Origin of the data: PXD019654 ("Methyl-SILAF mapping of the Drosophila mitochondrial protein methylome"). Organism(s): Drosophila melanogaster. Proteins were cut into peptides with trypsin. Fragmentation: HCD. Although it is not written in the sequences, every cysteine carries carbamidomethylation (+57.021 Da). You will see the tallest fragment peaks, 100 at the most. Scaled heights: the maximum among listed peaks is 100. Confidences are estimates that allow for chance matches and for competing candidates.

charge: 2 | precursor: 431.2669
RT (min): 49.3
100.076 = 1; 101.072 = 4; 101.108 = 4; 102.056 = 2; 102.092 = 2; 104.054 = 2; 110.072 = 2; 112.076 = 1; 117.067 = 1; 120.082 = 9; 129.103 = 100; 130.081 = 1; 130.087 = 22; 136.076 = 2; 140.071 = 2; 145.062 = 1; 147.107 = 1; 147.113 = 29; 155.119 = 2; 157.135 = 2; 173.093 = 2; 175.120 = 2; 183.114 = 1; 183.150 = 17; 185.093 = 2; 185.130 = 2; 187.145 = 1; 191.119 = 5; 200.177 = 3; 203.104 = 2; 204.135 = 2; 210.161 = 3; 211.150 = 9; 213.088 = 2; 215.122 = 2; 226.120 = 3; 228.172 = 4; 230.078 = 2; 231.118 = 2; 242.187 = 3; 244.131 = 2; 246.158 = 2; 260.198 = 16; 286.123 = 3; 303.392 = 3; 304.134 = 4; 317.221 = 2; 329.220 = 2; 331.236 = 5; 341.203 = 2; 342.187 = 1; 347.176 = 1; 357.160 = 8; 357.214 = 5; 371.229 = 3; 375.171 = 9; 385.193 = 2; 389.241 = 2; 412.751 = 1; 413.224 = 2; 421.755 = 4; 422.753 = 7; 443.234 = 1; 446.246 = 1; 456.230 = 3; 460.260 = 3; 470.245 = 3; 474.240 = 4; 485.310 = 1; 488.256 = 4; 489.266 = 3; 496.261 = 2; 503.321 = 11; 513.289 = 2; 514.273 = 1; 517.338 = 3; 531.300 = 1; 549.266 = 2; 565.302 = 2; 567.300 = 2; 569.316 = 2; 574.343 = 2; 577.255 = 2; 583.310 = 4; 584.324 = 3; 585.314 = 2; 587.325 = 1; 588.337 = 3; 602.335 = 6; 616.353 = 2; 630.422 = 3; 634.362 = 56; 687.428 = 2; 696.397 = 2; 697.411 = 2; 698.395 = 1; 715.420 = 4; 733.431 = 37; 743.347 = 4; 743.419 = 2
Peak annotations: a1 = 101.11, M immonium = 104.05, y1-H2O = 129.10, y1-NH3 = 130.09, y1 = 147.11, int(AL-CO) = 157.14, int(AT) = 173.09, int(AL) = 185.13, a2 = 200.18, b2-H2O = 210.16, int(ATA-H2O) = 226.12, b2 = 228.17, int(VM) = 231.12, y2-H2O = 242.19, int(ATA) = 244.13, y2 = 260.20, int(MAT-H2O) = 286.12, int(MAT) = 304.13, y3 = 331.24, b3-H2O = 341.20, b3-NH3 = 342.19, int(ATAL) = 357.21, int(MATA) = 375.17, b4-NH3 = 413.22, parent-NH3++ = 422.75, y5-H2O = 485.31, y5 = 503.32, b5-H2O = 513.29, b5-NH3 = 514.27, b5 = 531.30, a6 = 574.34, b6-H2O = 584.32, b6-NH3 = 585.31, b6 = 602.34, y6-H2O = 616.35, y6 = 634.36, a7 = 687.43, b7-H2O = 697.41, b7-NH3 = 698.40, b7 = 715.42, y7 = 733.43
Candidate sequences:
#1 KVMATALK [firm]
Error: +4.5 ppm
Intensity explained: 70%
Protein match: ATP synthase subunit O, mitochondrial (ATPsynO, Q24439)
Location: 82-89